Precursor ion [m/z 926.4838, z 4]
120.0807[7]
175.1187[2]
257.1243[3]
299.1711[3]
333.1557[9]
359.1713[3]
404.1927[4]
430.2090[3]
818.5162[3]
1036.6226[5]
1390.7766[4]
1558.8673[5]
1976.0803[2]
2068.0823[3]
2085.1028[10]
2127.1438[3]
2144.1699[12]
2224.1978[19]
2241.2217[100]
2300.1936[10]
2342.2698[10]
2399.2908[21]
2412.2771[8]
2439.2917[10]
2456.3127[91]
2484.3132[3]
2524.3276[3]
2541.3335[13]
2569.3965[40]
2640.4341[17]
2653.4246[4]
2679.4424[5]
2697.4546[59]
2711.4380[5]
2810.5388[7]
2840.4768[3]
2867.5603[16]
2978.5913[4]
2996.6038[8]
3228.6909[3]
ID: FGQAATMEGIGAIGGTPPAFNRPAPGAEFAPNK(+304.21)R (99%)
Formula: C159[13C]7H257N45[15N]2O47S
Theoretical neutral mass: 3701.9061 Da
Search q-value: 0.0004
Observed mass: 3701.906 Da
Order not fixed by the main ion series: F1-Q3, T6-M7, P18-A19, F20-R22, P23-A24, P25-E28, F29-A30, P31-K33
Assigned peaks:
- 120.0807: imm. F
- 175.1187: y1
- 257.1243: internal-GQA
- 299.1711: internal-GIGA
- 333.1557: b3
- 404.1927: b4
- 430.2090: internal-PAFN
- 818.5162: y4
- 1036.6226: y6
- 1390.7766: y10
- 1558.8673: y12
- 1976.0803: y15
- 2127.1438: y17-NH3
- 2144.1699: y17
- 2224.1978: y18-NH3
- 2241.2217: y18
- 2342.2698: y19
- 2399.2908: y20
- 2439.2917: y21-NH3
- 2456.3127: y21
- 2569.3965: y22
- 2640.4341: y23
- 2679.4424: y24-H2O
- 2697.4546: y24
- 2810.5388: y25
- 2867.5603: y26
- 2978.5913: y27-H2O
- 2996.6038: y27
- 3228.6909: y29

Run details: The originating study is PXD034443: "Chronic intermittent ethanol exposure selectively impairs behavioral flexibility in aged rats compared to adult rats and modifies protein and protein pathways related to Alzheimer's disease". Origin (species): Rattus norvegicus. Conditions of this sample: material: hippocampus; time: young adult (8 weeks old at start); tmt mix: ethanol gavage and water gavage rats; fraction: 4. The proteins underwent trypsin digestion. MS used: Q Exactive HF.